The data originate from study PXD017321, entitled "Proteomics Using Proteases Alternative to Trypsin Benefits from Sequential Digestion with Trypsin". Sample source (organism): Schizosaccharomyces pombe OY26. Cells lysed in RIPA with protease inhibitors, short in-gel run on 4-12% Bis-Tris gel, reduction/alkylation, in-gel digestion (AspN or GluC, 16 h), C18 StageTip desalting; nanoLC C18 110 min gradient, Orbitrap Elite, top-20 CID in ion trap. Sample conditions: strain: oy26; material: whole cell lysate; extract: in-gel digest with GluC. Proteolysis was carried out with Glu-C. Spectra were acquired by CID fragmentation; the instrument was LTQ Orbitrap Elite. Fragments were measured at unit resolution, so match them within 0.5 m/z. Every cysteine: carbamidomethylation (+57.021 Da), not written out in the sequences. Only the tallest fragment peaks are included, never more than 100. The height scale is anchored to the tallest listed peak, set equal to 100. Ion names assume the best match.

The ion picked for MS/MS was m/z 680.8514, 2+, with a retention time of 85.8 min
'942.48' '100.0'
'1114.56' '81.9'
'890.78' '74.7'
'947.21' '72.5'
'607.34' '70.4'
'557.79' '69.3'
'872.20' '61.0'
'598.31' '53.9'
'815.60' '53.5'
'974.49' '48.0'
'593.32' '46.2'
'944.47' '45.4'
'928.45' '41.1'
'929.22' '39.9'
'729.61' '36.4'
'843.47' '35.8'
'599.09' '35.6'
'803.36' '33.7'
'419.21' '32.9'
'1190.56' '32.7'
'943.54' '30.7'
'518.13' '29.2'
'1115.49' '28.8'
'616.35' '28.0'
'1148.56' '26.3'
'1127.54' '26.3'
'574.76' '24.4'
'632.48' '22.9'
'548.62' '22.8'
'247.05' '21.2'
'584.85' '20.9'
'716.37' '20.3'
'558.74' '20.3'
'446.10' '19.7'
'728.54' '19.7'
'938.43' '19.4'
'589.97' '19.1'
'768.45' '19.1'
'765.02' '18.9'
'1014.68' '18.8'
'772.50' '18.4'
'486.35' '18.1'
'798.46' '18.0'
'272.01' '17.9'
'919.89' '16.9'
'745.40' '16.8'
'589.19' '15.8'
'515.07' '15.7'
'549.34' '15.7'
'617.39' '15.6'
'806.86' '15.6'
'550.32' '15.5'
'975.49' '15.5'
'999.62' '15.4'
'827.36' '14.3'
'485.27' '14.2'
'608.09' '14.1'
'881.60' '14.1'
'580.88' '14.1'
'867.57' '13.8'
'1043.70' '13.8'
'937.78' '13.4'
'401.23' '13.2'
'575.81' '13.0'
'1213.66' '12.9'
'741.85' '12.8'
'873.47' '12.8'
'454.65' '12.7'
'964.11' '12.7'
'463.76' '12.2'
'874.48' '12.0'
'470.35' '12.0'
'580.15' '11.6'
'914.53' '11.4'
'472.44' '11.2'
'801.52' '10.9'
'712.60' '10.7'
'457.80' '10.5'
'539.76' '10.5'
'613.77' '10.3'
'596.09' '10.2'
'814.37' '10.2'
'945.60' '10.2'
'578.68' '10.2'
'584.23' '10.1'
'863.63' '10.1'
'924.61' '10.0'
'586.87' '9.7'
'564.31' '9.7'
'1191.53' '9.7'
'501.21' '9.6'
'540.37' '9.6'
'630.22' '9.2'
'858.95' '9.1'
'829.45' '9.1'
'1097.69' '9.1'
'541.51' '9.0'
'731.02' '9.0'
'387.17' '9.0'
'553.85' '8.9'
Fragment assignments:
y2	247.05
b4	387.17
y4	419.21
y5	518.13
b11(2+)	557.79
b6-H2O	598.31
b12(2+)	607.34
b6	616.35
y7	745.40
b8	843.47
y8	873.47
b9	942.48
b9+i	943.54
y9	974.49
y9+i	975.49
b10	999.62
b11	1114.56
b11+i	1115.49
y11	1190.56
y11+i	1191.53
b12	1213.66
Peptide matches:
#1 GLN[Deamidated]TTKLNVGDVE (probable)
Modified residues: deamidation on N3 | Monoisotopic mass: 1359.6882 Da | Cleavages seen: 9 of 12 | Protein: Triosephosphate isomerase (tpi1, P07669) | Species: Schizosaccharomyces pombe